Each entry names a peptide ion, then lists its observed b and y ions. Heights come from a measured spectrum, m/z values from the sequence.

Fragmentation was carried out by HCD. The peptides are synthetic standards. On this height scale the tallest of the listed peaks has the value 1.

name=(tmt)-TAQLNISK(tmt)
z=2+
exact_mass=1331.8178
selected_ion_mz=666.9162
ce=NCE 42
mass/charge  Height  annotation
331.218  0.680  b(1)
376.276  1.000  y(1)
402.255  0.520  b(2)
463.308  0.570  y(2)
530.314  0.810  b(3)
576.392  0.270  y(3)
643.398  0.300  b(4)
690.435  0.280  y(4)
757.441  0.520  b(5)
803.519  0.180  y(5)
870.525  0.230  b(6)

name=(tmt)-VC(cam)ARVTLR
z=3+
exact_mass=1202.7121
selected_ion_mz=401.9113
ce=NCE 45
mass/charge  Height  annotation
175.119  1.000  y(1)
288.203  0.150  y(2)
329.239  0.600  b(1)
358.232  0.020  y(6)^2+
358.707  0.250  b(4)^2+
389.251  0.260  y(3)
408.242  0.020  b(5)^2+
438.248  0.040  y(7)^2+
458.765  0.010  b(6)^2+
488.319  0.220  y(4)
489.269  0.370  b(2)
560.306  0.160  b(3)
716.407  0.020  b(4)

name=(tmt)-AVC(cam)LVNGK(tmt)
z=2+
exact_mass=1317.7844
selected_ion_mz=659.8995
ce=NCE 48
mass/charge  Height  annotation
301.207  1.000  b(1)
376.276  0.110  y(1)
400.276  0.420  b(2)
433.297  0.180  y(2)
547.340  0.170  y(3)
560.306  0.510  b(3)
646.409  0.090  y(4)
673.390  0.150  b(4)
759.493  0.020  y(5)
772.459  0.040  b(5)
886.502  0.010  b(6)
919.523  0.020  y(6)

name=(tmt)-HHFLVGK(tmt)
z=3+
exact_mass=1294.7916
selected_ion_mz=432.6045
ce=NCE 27
mass/charge  Height  annotation
252.648  0.430  b(2)^2+
266.686  0.020  y(3)^2+
326.182  1.000  b(3)^2+
367.229  0.210  b(1)
376.276  0.070  y(1)
382.724  0.600  b(4)^2+
432.258  0.330  b(5)^2+
433.297  0.840  y(2)
465.292  0.040  y(6)^2+
504.288  0.430  b(2)
532.366  0.710  y(3)
645.450  0.320  y(4)
651.356  0.070  b(3)
764.440  0.020  b(4)
792.518  0.040  y(5)

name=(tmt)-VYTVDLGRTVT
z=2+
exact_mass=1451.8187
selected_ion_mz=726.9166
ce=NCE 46
mass/charge  Height  annotation
120.066  0.020  y(1)
219.134  0.050  y(2)
329.239  0.670  b(1)
476.283  0.050  y(4)
492.302  0.440  b(2)
533.304  0.060  y(5)
567.329  0.030  b(8)^2+
593.350  0.490  b(3)
646.388  0.540  y(6)
692.418  0.180  b(4)
761.415  0.050  y(7)
807.445  1.000  b(5)
860.484  0.050  y(8)
920.529  0.080  b(6)
961.531  0.050  y(9)
977.551  0.130  b(7)
1124.595  0.060  y(10)
1234.699  0.030  b(9)

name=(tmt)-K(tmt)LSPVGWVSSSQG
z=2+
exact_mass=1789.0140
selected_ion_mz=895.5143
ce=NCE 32
mass/charge  Height  annotation
204.098  0.120  y(2)
291.130  0.100  y(3)
378.162  0.030  y(4)
465.194  0.060  y(5)
520.847  0.600  b(6)^2+
564.262  0.030  y(6)
587.428  0.200  b(1)
613.887  1.000  b(7)^2+
663.421  0.770  b(8)^2+
700.512  0.130  b(2)
706.937  0.460  b(9)^2+
750.453  0.140  b(10)^2+
787.544  0.260  b(3)
793.969  0.100  b(11)^2+
857.998  0.090  b(12)^2+
884.597  0.020  b(4)
983.665  0.160  b(5)
1003.484  0.030  y(10)
1040.687  0.180  b(6)
1226.766  0.190  b(7)
1325.835  0.120  b(8)
1412.867  0.040  b(9)
1499.899  0.020  b(10)
1586.931  0.010  b(11)

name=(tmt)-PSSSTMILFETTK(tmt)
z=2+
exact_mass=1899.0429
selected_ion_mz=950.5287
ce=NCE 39
mass/charge  Height  annotation
327.223  0.030  b(1)
376.276  0.830  y(1)
414.255  0.290  b(2)
477.323  0.500  y(2)
501.287  0.280  b(3)
578.371  0.620  y(3)
588.319  0.270  b(4)
689.367  0.580  b(5)
707.414  0.340  y(4)
820.407  1.000  b(6)
854.482  0.420  y(5)
933.491  0.860  b(7)
967.566  0.380  y(6)
1046.575  0.480  b(8)
1080.650  0.140  y(7)
1193.644  0.190  b(9)
1211.691  0.100  y(8)
1312.738  0.050  y(9)
1322.686  0.140  b(10)
1399.770  0.040  y(10)
1423.734  0.040  b(11)
1486.802  0.050  y(11)

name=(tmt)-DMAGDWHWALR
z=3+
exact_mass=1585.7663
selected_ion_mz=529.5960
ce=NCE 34
mass/charge  Height  annotation
175.119  0.160  y(1)
288.203  0.040  y(2)
341.693  0.440  y(5)^2+
345.197  0.070  b(1)
359.240  0.270  y(3)
434.732  0.190  y(6)^2+
476.238  0.080  b(2)
492.246  0.010  y(7)^2+
520.757  0.020  y(8)^2+
521.734  0.120  b(7)^2+
545.319  0.950  y(4)
556.275  0.010  y(9)^2+
604.296  0.080  b(4)
614.774  0.050  b(8)^2+
621.795  0.020  y(10)^2+
650.293  0.050  b(9)^2+
682.378  0.250  y(5)
706.835  0.020  b(10)^2+
719.323  1.000  b(5)
868.458  0.030  y(6)
905.402  0.240  b(6)
1040.506  0.020  y(8)
1042.461  0.010  b(7)
1111.543  0.010  y(9)

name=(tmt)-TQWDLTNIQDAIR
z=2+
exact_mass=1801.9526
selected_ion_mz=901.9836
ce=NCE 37
mass/charge  Height  annotation
175.119  0.542  y(1)
288.203  0.062  y(2)
331.218  0.354  b(1)
359.240  1.000  y(3)
459.276  0.396  b(2)
474.267  0.104  y(4)
602.326  0.094  y(5)
645.356  0.135  b(3)
715.410  0.083  y(6)
760.383  0.812  b(4)
829.453  0.104  y(7)
873.467  0.250  b(5)
930.500  0.198  y(8)
974.514  0.167  b(6)
1043.584  0.615  y(9)
1088.557  0.323  b(7)
1158.611  0.219  y(10)
1201.641  0.104  b(8)
1329.700  0.031  b(9)
1344.691  0.188  y(11)
1444.727  0.115  b(10)
1472.749  0.115  y(12)
1515.764  0.031  b(11)
1628.848  0.083  b(12)

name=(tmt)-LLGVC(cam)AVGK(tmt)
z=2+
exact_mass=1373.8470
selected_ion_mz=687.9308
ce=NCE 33
mass/charge  Height  annotation
343.254  1.000  b(1)
376.276  0.170  y(1)
382.220  0.010  y(5)^2+
433.297  0.660  y(2)
456.338  0.640  b(2)
513.360  0.360  b(3)
516.807  0.010  y(8)^2+
532.366  0.250  y(3)
603.403  0.260  y(4)
612.428  0.390  b(4)
763.433  0.510  y(5)
772.459  0.150  b(5)
843.496  0.170  b(6)
862.502  0.100  y(6)
919.523  0.460  y(7)
942.564  0.180  b(7)
999.586  0.040  b(8)
1032.607  0.360  y(8)

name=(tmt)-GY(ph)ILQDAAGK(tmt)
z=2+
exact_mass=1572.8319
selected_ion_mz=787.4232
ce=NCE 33
mass/charge  Height  annotation
287.192  0.130  b(1)
376.276  0.230  y(1)
433.297  0.430  y(2)
504.334  0.270  y(3)
530.221  0.250  b(2)
575.371  1.000  y(4)
643.305  0.250  b(3)
690.398  0.290  y(5)
756.389  0.270  b(4)
818.457  0.210  y(6)
884.448  0.150  b(5)
931.541  0.170  y(7)
999.475  0.480  b(6)
1044.625  0.070  y(8)
1070.512  0.100  b(7)
1141.549  0.110  b(8)
1198.571  0.050  b(9)
1287.655  0.030  y(9)

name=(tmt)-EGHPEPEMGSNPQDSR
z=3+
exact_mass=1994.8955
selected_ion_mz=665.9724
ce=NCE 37
mass/charge  Height  annotation
175.119  0.040  y(1)
262.151  0.410  y(2)
277.150  0.150  b(3)^2+
301.648  0.020  y(5)^2+
325.677  0.050  b(4)^2+
359.213  0.070  b(1)
390.198  0.290  b(5)^2+
416.234  0.220  b(2)
438.724  0.030  b(6)^2+
503.246  0.080  b(7)^2+
505.237  0.020  y(4)
553.293  1.000  b(3)
597.277  0.010  b(9)^2+
602.289  0.230  y(5)
609.264  0.060  y(11)^2+
650.346  0.030  b(4)
716.332  0.060  y(6)
779.389  0.250  b(5)
803.364  0.070  y(7)
860.386  0.230  y(8)
991.426  0.230  y(9)
1120.469  0.080  y(10)
1217.521  0.320  y(11)
1346.564  0.010  y(12)

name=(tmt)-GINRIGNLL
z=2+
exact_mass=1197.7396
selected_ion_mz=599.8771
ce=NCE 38
mass/charge  Height  annotation
245.186  0.333  y(2)
287.192  0.333  b(1)
335.714  0.667  b(4)^2+
400.276  0.500  b(2)
477.788  1.000  b(7)^2+
514.319  0.333  b(3)
534.330  0.667  b(8)^2+
799.478  0.167  y(7)